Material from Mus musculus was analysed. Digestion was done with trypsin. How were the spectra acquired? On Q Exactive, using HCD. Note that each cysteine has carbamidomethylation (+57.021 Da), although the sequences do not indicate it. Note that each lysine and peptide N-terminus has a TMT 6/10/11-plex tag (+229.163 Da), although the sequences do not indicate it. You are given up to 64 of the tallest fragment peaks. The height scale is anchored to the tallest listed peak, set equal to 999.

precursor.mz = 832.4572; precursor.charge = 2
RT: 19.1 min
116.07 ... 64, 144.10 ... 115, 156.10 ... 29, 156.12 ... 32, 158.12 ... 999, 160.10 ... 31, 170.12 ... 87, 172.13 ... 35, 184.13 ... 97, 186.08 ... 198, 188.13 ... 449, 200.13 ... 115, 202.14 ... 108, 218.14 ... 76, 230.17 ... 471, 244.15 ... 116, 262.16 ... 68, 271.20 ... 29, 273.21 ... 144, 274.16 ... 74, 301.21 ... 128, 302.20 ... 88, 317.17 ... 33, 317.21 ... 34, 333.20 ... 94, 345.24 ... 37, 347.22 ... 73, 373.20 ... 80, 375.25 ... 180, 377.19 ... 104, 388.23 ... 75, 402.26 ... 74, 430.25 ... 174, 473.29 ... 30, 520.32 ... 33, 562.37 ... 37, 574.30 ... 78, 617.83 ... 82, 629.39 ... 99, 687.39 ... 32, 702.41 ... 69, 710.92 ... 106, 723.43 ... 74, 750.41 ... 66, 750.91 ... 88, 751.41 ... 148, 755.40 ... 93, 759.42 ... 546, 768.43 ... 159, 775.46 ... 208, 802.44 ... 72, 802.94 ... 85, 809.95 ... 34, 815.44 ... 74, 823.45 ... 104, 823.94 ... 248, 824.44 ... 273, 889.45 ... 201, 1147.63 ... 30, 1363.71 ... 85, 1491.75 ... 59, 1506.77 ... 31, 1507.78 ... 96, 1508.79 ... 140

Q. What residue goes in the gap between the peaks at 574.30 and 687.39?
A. The two peaks differ by 113.09; this matches leucine or isoleucine (L/I), residue mass 113.08.

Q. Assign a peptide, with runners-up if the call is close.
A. AESGLSDRKDQ
Reliability: 99%
Other contenders: none in contention

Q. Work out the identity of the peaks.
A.
230.17  cleaved tag
273.21  a1
301.21  b1
402.26  a2
430.25  b2
574.30  b4
617.83  y9^2
629.39  int. DRK
687.39  b5
750.41  b10-H2O^2
750.91  b10-NH3^2
751.41  b10-NH3^2 iso1
759.42  b10^2
775.46  y4
823.45  precursor-H2O^2
823.94  precursor-NH3^2
824.44  precursor-NH3^2 iso1
889.45  b7
1147.63  y8
1363.71  y10